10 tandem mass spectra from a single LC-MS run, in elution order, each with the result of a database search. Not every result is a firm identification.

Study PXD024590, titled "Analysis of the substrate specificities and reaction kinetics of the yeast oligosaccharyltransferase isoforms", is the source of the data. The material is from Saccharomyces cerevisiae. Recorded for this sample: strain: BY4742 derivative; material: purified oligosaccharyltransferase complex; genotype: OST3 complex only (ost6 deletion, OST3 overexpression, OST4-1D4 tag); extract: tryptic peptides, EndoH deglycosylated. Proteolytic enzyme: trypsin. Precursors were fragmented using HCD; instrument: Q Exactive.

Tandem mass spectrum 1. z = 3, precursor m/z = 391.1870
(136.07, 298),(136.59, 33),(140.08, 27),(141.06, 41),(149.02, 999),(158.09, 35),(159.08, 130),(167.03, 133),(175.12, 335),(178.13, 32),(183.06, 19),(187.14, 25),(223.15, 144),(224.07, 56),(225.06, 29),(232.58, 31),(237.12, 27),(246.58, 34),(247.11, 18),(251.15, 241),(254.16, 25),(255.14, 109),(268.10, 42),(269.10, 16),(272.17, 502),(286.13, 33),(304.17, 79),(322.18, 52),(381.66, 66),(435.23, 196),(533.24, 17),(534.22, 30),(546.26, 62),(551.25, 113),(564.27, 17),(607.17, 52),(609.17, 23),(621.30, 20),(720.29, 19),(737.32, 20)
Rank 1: HLANDE(cam)YPR (favoured, 75%)
Fragment annotation:
(136.07, 298) "immonium Y",(136.59, 33) "y2²⁺",(140.08, 27) "?",(141.06, 41) "?",(149.02, 999) "?",(158.09, 35) "y1-NH3",(159.08, 130) "?",(167.03, 133) "?",(175.12, 335) "y1",(178.13, 32) "?",(183.06, 19) "?",(187.14, 25) "?",(223.15, 144) "a2",(224.07, 56) "?",(225.06, 29) "?",(232.58, 31) "?",(237.12, 27) "?",(246.58, 34) "?",(247.11, 18) "?",(251.15, 241) "b2",(254.16, 25) "y2-H2O",(255.14, 109) "y2-NH3",(268.10, 42) "?",(269.10, 16) "?",(272.17, 502) "y2",(286.13, 33) "?",(304.17, 79) "b3-H2O",(322.18, 52) "b3",(381.66, 66) "?",(435.23, 196) "y3",(533.24, 17) "b5-H2O",(534.22, 30) "b5-NH3",(546.26, 62) "?",(551.25, 113) "b5",(564.27, 17) "?",(607.17, 52) "?",(609.17, 23) "?",(621.30, 20) "y4",(720.29, 19) "b6-NH3",(737.32, 20) "b6"

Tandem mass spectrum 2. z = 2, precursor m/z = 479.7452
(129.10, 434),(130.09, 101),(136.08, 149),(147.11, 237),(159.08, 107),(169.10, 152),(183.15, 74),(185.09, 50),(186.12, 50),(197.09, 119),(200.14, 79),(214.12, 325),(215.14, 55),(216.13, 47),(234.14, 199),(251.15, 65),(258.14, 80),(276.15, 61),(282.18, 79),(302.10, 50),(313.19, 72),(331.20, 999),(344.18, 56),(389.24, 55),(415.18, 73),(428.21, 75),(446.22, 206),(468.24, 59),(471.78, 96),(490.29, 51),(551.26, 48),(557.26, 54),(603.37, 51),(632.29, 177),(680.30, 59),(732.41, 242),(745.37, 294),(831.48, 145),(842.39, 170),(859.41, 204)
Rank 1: VNLE(cam)DPSK (favoured, 75%)
Fragment annotation:
(129.10, 434) "y1-H2O",(130.09, 101) "y1-NH3",(136.08, 149) "?",(147.11, 237) "y1",(159.08, 107) "?",(169.10, 152) "?",(183.15, 74) "?",(185.09, 50) "int. PS",(186.12, 50) "a2",(197.09, 119) "b2-NH3",(200.14, 79) "?",(214.12, 325) "b2",(215.14, 55) "?",(216.13, 47) "y2-H2O",(234.14, 199) "y2",(251.15, 65) "?",(258.14, 80) "?",(276.15, 61) "?",(282.18, 79) "?",(302.10, 50) "int. E(cam)D",(313.19, 72) "y3-H2O",(331.20, 999) "y3",(344.18, 56) "?",(389.24, 55) "?",(415.18, 73) "int. LE(cam)D",(428.21, 75) "y4-H2O",(446.22, 206) "y4",(468.24, 59) "?",(471.78, 96) "?",(490.29, 51) "?",(551.26, 48) "?",(557.26, 54) "?",(603.37, 51) "?",(632.29, 177) "y5",(680.30, 59) "?",(732.41, 242) "?",(745.37, 294) "y6",(831.48, 145) "?",(842.39, 170) "y7-NH3",(859.41, 204) "y7"

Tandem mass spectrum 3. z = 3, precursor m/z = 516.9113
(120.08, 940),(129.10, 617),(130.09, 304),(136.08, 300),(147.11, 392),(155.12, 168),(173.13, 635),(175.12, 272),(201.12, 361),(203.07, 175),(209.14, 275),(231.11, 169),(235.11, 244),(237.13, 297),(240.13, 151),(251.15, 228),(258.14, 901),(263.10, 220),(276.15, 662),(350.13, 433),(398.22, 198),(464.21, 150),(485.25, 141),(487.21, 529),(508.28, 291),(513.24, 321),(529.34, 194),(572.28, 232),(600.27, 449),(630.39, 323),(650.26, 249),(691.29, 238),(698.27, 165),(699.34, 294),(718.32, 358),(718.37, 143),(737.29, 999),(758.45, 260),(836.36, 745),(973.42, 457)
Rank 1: LSDFLHVSSGS(fo)DEK (uncertain, 45%); LSDFLHVSS(fo)GSDEK (uncertain, 45%)
Too few site-determining ions to place the modification firmly.
Protein's organism: Saccharomyces cerevisiae
Fragment annotation under the best match:
(120.08, 940) "immonium F",(129.10, 617) "y1-H2O",(130.09, 304) "y1-NH3",(136.08, 300) "?",(147.11, 392) "y1",(155.12, 168) "?",(173.13, 635) "a2",(175.12, 272) "?",(201.12, 361) "b2",(203.07, 175) "int. SD",(209.14, 275) "int. HV-CO",(231.11, 169) "?",(235.11, 244) "int. DF-CO",(237.13, 297) "int. HV",(240.13, 151) "?",(251.15, 228) "int. LH",(258.14, 901) "y2-H2O",(263.10, 220) "int. DF",(276.15, 662) "y2",(350.13, 433) "int. SDF",(398.22, 198) "int. FLH",(464.21, 150) "?",(485.25, 141) "?",(487.21, 529) "y9²⁺",(508.28, 291) "?",(513.24, 321) "int. DFLH",(529.34, 194) "?",(572.28, 232) "?",(600.27, 449) "?",(630.39, 323) "?",(650.26, 249) "y6",(691.29, 238) "?",(698.27, 165) "?",(699.34, 294) "?",(718.32, 358) "y13²⁺",(718.37, 143) "?",(737.29, 999) "y7",(758.45, 260) "?",(836.36, 745) "y8",(973.42, 457) "y9"

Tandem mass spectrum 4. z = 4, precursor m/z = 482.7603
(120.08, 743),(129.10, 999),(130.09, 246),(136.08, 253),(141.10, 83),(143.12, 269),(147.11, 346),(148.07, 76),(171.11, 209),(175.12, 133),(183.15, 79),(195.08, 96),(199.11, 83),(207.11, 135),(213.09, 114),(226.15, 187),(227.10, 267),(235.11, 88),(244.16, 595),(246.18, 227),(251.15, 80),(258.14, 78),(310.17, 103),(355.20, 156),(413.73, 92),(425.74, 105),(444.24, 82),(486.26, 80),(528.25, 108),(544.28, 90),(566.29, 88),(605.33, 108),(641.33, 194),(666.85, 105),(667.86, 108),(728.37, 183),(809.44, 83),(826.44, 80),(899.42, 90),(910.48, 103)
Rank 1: (fo)-FGIKPEIHHIFHAEPK (outside chance, 35%)
Fragment annotation:
(120.08, 743) "immonium F",(129.10, 999) "y1-H2O",(130.09, 246) "y1-NH3",(136.08, 253) "?",(141.10, 83) "?",(143.12, 269) "?",(147.11, 346) "y1",(148.07, 76) "a1",(171.11, 209) "?",(175.12, 133) "?",(183.15, 79) "?",(195.08, 96) "?",(199.11, 83) "?",(207.11, 135) "?",(213.09, 114) "?",(226.15, 187) "y2-H2O",(227.10, 267) "?",(235.11, 88) "?",(244.16, 595) "y2",(246.18, 227) "?",(251.15, 80) "?",(258.14, 78) "?",(310.17, 103) "?",(355.20, 156) "y3-H2O",(413.73, 92) "?",(425.74, 105) "?",(444.24, 82) "y4",(486.26, 80) "?",(528.25, 108) "?",(544.28, 90) "b9²⁺",(566.29, 88) "?",(605.33, 108) "?",(641.33, 194) "?",(666.85, 105) "?",(667.86, 108) "?",(728.37, 183) "y6",(809.44, 83) "?",(826.44, 80) "?",(899.42, 90) "?",(910.48, 103) "?"

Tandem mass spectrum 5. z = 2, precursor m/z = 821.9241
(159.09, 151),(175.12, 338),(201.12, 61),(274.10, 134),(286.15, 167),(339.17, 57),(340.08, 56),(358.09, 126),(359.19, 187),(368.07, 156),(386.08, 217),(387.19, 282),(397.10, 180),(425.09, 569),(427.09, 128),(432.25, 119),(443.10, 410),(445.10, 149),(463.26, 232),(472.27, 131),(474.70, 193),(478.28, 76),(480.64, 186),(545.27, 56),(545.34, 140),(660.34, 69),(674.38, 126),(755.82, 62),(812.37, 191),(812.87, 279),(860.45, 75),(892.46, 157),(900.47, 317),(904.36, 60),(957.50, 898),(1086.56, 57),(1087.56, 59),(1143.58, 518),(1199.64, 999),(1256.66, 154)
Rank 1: ISEGIWPE(cam)EIKER (favoured, 70%)
Fragment annotation:
(159.09, 151) "immonium W",(175.12, 338) "y1",(201.12, 61) "b2",(274.10, 134) "int. SEG",(286.15, 167) "y2-H2O",(339.17, 57) "?",(340.08, 56) "?",(358.09, 126) "?",(359.19, 187) "a4",(368.07, 156) "?",(386.08, 217) "?",(387.19, 282) "b4",(397.10, 180) "?",(425.09, 569) "?",(427.09, 128) "?",(432.25, 119) "y3",(443.10, 410) "?",(445.10, 149) "?",(463.26, 232) "?",(472.27, 131) "?",(474.70, 193) "?",(478.28, 76) "?",(480.64, 186) "?",(545.27, 56) "?",(545.34, 140) "y4",(660.34, 69) "?",(674.38, 126) "y5",(755.82, 62) "?",(812.37, 191) "?",(812.87, 279) "?",(860.45, 75) "y6",(892.46, 157) "?",(900.47, 317) "?",(904.36, 60) "?",(957.50, 898) "y7",(1086.56, 57) "?",(1087.56, 59) "?",(1143.58, 518) "y8",(1199.64, 999) "?",(1256.66, 154) "y9"

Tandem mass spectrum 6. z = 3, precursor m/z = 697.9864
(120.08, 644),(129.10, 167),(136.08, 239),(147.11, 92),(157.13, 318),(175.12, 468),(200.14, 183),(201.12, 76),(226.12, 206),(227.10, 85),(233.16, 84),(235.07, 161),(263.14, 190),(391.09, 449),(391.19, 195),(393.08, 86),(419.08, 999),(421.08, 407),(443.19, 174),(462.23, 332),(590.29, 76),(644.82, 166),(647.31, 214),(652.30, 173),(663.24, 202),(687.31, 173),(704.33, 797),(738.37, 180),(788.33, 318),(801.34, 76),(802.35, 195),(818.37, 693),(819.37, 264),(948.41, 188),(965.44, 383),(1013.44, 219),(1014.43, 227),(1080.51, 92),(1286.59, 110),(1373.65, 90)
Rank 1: M(ox)SYKDFPQ(deam)LFNGGQATDR (favoured, 80%); M(ox)SYKDFPQLFNGGQATDR with an M+1 precursor (outside chance, 10%)
A deamidated peptide is hard to tell from a heavier isotope of the unmodified one.
Protein's organism: Saccharomyces cerevisiae
Fragment annotation under the best match:
(120.08, 644) "immonium F",(129.10, 167) "?",(136.08, 239) "immonium Y",(147.11, 92) "?",(157.13, 318) "?",(175.12, 468) "y1",(200.14, 183) "?",(201.12, 76) "?",(226.12, 206) "?",(227.10, 85) "int. PQ(deam)",(233.16, 84) "?",(235.07, 161) "b2",(263.14, 190) "?",(391.09, 449) "?",(391.19, 195) "y3",(393.08, 86) "?",(419.08, 999) "?",(421.08, 407) "?",(443.19, 174) "b7²⁺",(462.23, 332) "y4",(590.29, 76) "y5",(644.82, 166) "?",(647.31, 214) "y6",(652.30, 173) "?",(663.24, 202) "?",(687.31, 173) "?",(704.33, 797) "y7",(738.37, 180) "?",(788.33, 318) "b6",(801.34, 76) "y8-NH3",(802.35, 195) "?",(818.37, 693) "y8",(819.37, 264) "?",(948.41, 188) "y9-NH3",(965.44, 383) "y9",(1013.44, 219) "?",(1014.43, 227) "b8",(1080.51, 92) "?",(1286.59, 110) "?",(1373.65, 90) "?"

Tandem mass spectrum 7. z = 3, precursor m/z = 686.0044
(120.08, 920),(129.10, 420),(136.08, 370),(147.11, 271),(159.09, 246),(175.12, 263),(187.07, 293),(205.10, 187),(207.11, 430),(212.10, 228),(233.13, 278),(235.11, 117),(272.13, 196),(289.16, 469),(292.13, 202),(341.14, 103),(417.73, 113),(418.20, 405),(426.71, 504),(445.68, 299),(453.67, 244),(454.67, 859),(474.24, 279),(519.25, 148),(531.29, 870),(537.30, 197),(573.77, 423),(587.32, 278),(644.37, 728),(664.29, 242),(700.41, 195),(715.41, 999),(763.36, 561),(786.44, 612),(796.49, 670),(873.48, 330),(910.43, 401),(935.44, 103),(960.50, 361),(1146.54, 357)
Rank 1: KSE(cam)DFVFGESSAALLENR (outside chance, 35%); KSED(cam)FVFGESSAALLENR (outside chance, 25%); K(cam)SEDFVFGESSAALLENR (outside chance, 10%)
Too few site-determining ions to place the modification firmly.
Fragment annotation under the best match:
(120.08, 920) "immonium F",(129.10, 420) "?",(136.08, 370) "?",(147.11, 271) "?",(159.09, 246) "?",(175.12, 263) "y1",(187.07, 293) "int. GE",(205.10, 187) "int. FG",(207.11, 430) "?",(212.10, 228) "?",(233.13, 278) "?",(235.11, 117) "?",(272.13, 196) "y2-NH3",(289.16, 469) "y2",(292.13, 202) "?",(341.14, 103) "?",(417.73, 113) "?",(418.20, 405) "y3",(426.71, 504) "?",(445.68, 299) "?",(453.67, 244) "?",(454.67, 859) "?",(474.24, 279) "?",(519.25, 148) "?",(531.29, 870) "y4",(537.30, 197) "?",(573.77, 423) "?",(587.32, 278) "?",(644.37, 728) "y5",(664.29, 242) "b5",(700.41, 195) "?",(715.41, 999) "y6",(763.36, 561) "b6",(786.44, 612) "y7",(796.49, 670) "?",(873.48, 330) "y8",(910.43, 401) "b7",(935.44, 103) "?",(960.50, 361) "y9",(1146.54, 357) "?"

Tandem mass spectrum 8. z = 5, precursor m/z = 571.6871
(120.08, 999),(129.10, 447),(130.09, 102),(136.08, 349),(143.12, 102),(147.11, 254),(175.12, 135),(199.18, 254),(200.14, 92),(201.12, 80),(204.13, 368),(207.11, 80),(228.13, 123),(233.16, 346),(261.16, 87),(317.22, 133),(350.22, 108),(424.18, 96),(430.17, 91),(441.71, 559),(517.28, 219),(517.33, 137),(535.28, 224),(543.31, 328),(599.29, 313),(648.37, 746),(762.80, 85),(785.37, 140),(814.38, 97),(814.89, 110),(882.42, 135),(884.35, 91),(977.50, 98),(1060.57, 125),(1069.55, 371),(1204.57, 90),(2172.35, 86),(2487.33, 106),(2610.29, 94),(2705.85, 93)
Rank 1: KASFTLIGSSSFEEYHPPNDESLLGK with an M+1 precursor (probable, 90%)
Protein's organism: Saccharomyces cerevisiae
Fragment annotation:
(120.08, 999) "immonium F",(129.10, 447) "y1-H2O",(130.09, 102) "y1-NH3",(136.08, 349) "immonium Y",(143.12, 102) "?",(147.11, 254) "y1",(175.12, 135) "?",(199.18, 254) "?",(200.14, 92) "b2",(201.12, 80) "int. SL",(204.13, 368) "y2",(207.11, 80) "?",(228.13, 123) "?",(233.16, 346) "?",(261.16, 87) "?",(317.22, 133) "y3",(350.22, 108) "?",(424.18, 96) "int. PPND",(430.17, 91) "int. EYH",(441.71, 559) "?",(517.28, 219) "b5-H2O",(517.33, 137) "y5",(535.28, 224) "b5",(543.31, 328) "?",(599.29, 313) "?",(648.37, 746) "b6",(762.80, 85) "?",(785.37, 140) "?",(814.38, 97) "y14²⁺",(814.89, 110) "y14²⁺ iso1",(882.42, 135) "?",(884.35, 91) "?",(977.50, 98) "?",(1060.57, 125) "?",(1069.55, 371) "y10",(1204.57, 90) "?",(2172.35, 86) "?",(2487.33, 106) "?",(2610.29, 94) "?",(2705.85, 93) "?"

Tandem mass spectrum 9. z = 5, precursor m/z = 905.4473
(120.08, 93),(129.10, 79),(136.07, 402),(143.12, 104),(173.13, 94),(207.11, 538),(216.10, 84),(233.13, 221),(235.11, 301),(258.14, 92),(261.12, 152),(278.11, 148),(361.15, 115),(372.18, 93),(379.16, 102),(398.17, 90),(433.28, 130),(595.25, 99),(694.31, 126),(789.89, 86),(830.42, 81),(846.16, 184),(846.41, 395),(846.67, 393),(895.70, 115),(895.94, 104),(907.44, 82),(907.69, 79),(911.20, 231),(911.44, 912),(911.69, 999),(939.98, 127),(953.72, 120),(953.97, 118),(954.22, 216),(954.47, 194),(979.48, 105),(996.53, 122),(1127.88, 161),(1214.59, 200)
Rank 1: SFYNTVGIPYPEHVGM(ox)SEEQHLLWETNRLPLSAYDTK(cam)K (outside chance, 35%)
Fragment annotation:
(120.08, 93) "immonium F",(129.10, 79) "y1-H2O",(136.07, 402) "immonium Y",(143.12, 104) "?",(173.13, 94) "?",(207.11, 538) "a2",(216.10, 84) "?",(233.13, 221) "?",(235.11, 301) "b2",(258.14, 92) "int. TVG",(261.12, 152) "?",(278.11, 148) "?",(361.15, 115) "int. YNT-H2O",(372.18, 93) "int. NTVG",(379.16, 102) "int. YNT",(398.17, 90) "b3",(433.28, 130) "y3",(595.25, 99) "b5-H2O",(694.31, 126) "b6-H2O",(789.89, 86) "?",(830.42, 81) "?",(846.16, 184) "?",(846.41, 395) "?",(846.67, 393) "?",(895.70, 115) "?",(895.94, 104) "?",(907.44, 82) "?",(907.69, 79) "?",(911.20, 231) "?",(911.44, 912) "?",(911.69, 999) "?",(939.98, 127) "y15²⁺",(953.72, 120) "?",(953.97, 118) "?",(954.22, 216) "?",(954.47, 194) "?",(979.48, 105) "b9",(996.53, 122) "y16²⁺",(1127.88, 161) "y28³⁺",(1214.59, 200) "y30³⁺"

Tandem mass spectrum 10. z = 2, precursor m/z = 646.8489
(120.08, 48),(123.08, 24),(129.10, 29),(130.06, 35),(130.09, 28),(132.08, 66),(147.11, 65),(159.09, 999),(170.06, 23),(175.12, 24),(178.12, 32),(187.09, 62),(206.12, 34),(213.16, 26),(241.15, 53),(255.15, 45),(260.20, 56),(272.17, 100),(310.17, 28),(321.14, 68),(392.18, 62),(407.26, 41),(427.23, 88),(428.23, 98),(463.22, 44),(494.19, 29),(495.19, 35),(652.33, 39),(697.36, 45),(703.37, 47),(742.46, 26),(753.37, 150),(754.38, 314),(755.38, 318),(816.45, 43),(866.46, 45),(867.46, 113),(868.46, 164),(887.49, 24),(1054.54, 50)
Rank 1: (fo)-LVWIGSSDFLK (probable, 90%)
Protein's organism: Saccharomyces cerevisiae
Fragment annotation:
(120.08, 48) "immonium F",(123.08, 24) "?",(129.10, 29) "y1-H2O",(130.06, 35) "?",(130.09, 28) "y1-NH3",(132.08, 66) "?",(147.11, 65) "y1",(159.09, 999) "immonium W",(170.06, 23) "?",(175.12, 24) "?",(178.12, 32) "?",(187.09, 62) "?",(206.12, 34) "?",(213.16, 26) "a2",(241.15, 53) "b2",(255.15, 45) "?",(260.20, 56) "y2",(272.17, 100) "?",(310.17, 28) "?",(321.14, 68) "?",(392.18, 62) "?",(407.26, 41) "y3",(427.23, 88) "b3",(428.23, 98) "?",(463.22, 44) "int. SDFL",(494.19, 29) "?",(495.19, 35) "?",(652.33, 39) "?",(697.36, 45) "?",(703.37, 47) "?",(742.46, 26) "?",(753.37, 150) "y7",(754.38, 314) "?",(755.38, 318) "?",(816.45, 43) "?",(866.46, 45) "y8",(867.46, 113) "?",(868.46, 164) "?",(887.49, 24) "?",(1054.54, 50) "?"